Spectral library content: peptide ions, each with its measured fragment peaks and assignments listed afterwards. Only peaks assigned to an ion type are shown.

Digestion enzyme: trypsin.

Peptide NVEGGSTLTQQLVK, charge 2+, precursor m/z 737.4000
102.055 3 E immonium
129.102 13 y1-H2O
147.112 15 y1
185.165 7 LV-CO internal
186.123 100 a2
197.092 4 b2-NH3
213.159 3 LV internal
214.118 38 b2
215.139 3 TL internal
226.082 4 EGG-H2O internal
242.148 3 QL internal
244.092 31 EGG internal
246.180 3 y2
326.133 3 b3-NH3
343.160 13 b3
470.296 3 y4-NH3
471.255 3 LTQQ internal
487.320 6 y4
615.380 9 y5
716.427 25 y6
829.512 11 y7
930.565 13 y8
1017.594 7 y9
1074.610 7 y10
1131.637 37 y11
1242.666 8 y12-H2O
1260.678 40 y12
Estimated probability: 0.99

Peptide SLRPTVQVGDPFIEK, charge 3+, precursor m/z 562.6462
101.071 20 Q immonium
120.081 24 F immonium
129.102 13 y1-H2O
130.086 6 y1-NH3
147.113 12 y1
173.129 14 a2
183.113 6 b2-H2O
201.124 4 b2
217.133 6 PF-CO internal
245.128 22 PF internal
258.145 4 y2-H2O
276.155 6 y2
317.183 4 y5 2+
318.695 6 b6-H2O 2+
357.224 25 b3
358.210 5 PFI internal
360.156 5 DPF internal
389.240 16 y3
391.729 19 b7 2+
417.178 6 GDPF internal
487.253 12 PFIE internal
507.764 4 y9-H2O 2+
527.329 5 a5
536.306 5 y4
537.313 19 b5-H2O
555.323 43 b5
626.400 24 a6
633.360 100 y5
654.393 59 b6
754.457 16 a7
782.450 72 b7
805.407 43 y7
904.477 20 y8
1015.509 5 y9-NH3
Estimated probability: 0.99

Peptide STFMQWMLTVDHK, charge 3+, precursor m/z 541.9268
101.071 13 Q immonium
104.053 31 M immonium
110.071 18 H immonium
120.081 100 F immonium
129.102 38 y1-H2O
130.086 13 y1-NH3
147.113 30 y1
159.092 30 W immonium
161.092 43 a2
171.076 11 b2-H2O
173.128 14 TV-CO internal
189.087 36 b2
201.123 13 TV internal
251.121 30 FM-CO internal
253.092 12 DH internal
260.106 21 MQ internal
266.161 22 y2-H2O
279.116 11 FM internal
284.171 53 y2
318.145 24 b3-H2O
381.186 8 y3-H2O
399.198 25 y3
407.173 19 FMQ internal
446.184 11 MQW internal
453.208 8 TVDH internal
498.267 18 y4
570.285 9 y9-H2O 2+
570.782 18 y9-NH3 2+
581.303 9 y5-H2O
599.314 53 y5
694.384 10 y6-H2O
712.398 41 y6
825.425 9 y7-H2O
843.437 27 y7
1029.518 29 y8
1140.551 8 y9-NH3
Estimated probability: 0.99

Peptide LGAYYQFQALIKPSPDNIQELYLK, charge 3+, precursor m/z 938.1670
120.081 29 F immonium
129.102 66 y1-H2O
130.086 10 y1-NH3
136.075 98 Y immonium
147.112 24 y1
171.112 52 b2
185.128 10 AL internal
242.149 63 b3
242.185 12 y2-H2O
260.196 15 y2
276.133 11 QF internal
292.129 39 YQ internal
313.186 17 QAL internal
347.170 16 FQA internal
377.218 35 a4
405.212 13 b4
423.259 15 y3
455.191 16 YYQ internal
460.254 15 FQAL internal
536.342 11 y4
616.824 9 y10 2+
708.869 9 y12 2+
772.918 27 y13 2+
773.419 30 y13 2+ isotope
793.443 11 y6
921.516 10 y16 2+
1042.499 9 b9
1059.084 29 y18 2+
1123.111 16 y19 2+
1155.579 9 b10
1204.650 19 y20 2+
1232.649 15 y10
1319.674 10 y11
1416.733 100 y12
1544.827 26 y13
Estimated probability: 0.99

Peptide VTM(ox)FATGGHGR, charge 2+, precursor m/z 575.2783
110.071 6 H immonium
173.129 18 a2
175.119 28 y1
201.123 8 b2
232.141 9 y2
249.091 20 TM(ox) internal
267.116 18 M(ox)F-CO internal
295.112 6 M(ox)F internal
330.147 5 b3-H2O
348.159 13 b3
366.149 5 M(ox)FA internal
369.200 6 y3
396.158 6 TM(ox)F internal
401.701 5 y8 2+
426.221 7 y4
443.218 15 y9-CH4SO 2+
475.218 7 y9 2+
483.242 38 y5
516.738 5 y10-H2O 2+
525.743 8 y10 2+
584.289 94 y6
655.326 87 y7
802.394 100 y8
885.431 29 y9-CH4SO
949.435 8 y9
986.475 6 y10-CH4SO
Estimated probability: 0.99

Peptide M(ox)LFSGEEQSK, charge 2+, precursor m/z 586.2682
120.081 16 F immonium
129.102 51 y1-H2O
130.086 9 y1-NH3
147.113 16 y1
187.071 3 GE internal
197.128 12 b2-CH4SO
216.097 3 QS internal
233.131 100 a2
234.145 11 y2
261.126 27 b2
274.103 3 SGE internal
344.196 23 y3-H2O
345.176 9 y3-NH3
362.203 9 y3
403.146 4 SGEE internal
408.194 15 b3
491.246 12 y4
554.269 7 precursor-CH4SO 2+
677.309 23 y6
746.332 4 y7-H2O
764.340 54 y7
893.395 3 y8-H2O
911.408 56 y8
Estimated probability: 0.99